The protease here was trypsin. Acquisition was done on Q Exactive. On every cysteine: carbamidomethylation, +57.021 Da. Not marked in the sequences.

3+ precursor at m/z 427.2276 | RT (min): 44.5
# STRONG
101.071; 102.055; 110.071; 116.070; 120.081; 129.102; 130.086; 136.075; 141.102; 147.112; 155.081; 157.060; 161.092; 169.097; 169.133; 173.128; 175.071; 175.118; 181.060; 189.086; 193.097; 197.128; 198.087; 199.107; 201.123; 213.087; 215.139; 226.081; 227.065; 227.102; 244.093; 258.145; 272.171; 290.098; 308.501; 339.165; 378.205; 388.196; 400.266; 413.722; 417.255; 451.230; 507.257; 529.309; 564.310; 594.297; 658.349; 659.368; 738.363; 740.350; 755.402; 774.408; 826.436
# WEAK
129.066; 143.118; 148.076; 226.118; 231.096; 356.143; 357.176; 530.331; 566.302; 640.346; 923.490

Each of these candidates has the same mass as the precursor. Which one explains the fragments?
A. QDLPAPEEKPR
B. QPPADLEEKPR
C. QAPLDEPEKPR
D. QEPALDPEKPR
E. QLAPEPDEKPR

Best fit: A
In terms of matched b and y ions, the counts are 12 for A, 6 for B, 6 for C, 4 for D and 4 for E.

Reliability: 99%
Fragment annotation: 101.071 -> a1; 102.055 -> Imm-E; 175.118 -> y1; 226.081 -> b2-H2O; 227.065 -> b2-NH3; 244.093 -> b2; 272.171 -> y2; 308.501 -> y8 3+; 339.165 -> b3-H2O; 356.143 -> internal PEE; 357.176 -> b3; 378.205 -> y6 2+; 400.266 -> y3; 413.722 -> y7 2+; 507.257 -> b5-H2O; 529.309 -> y4; 658.349 -> y5; 755.402 -> y6; 826.436 -> y7; 923.490 -> y8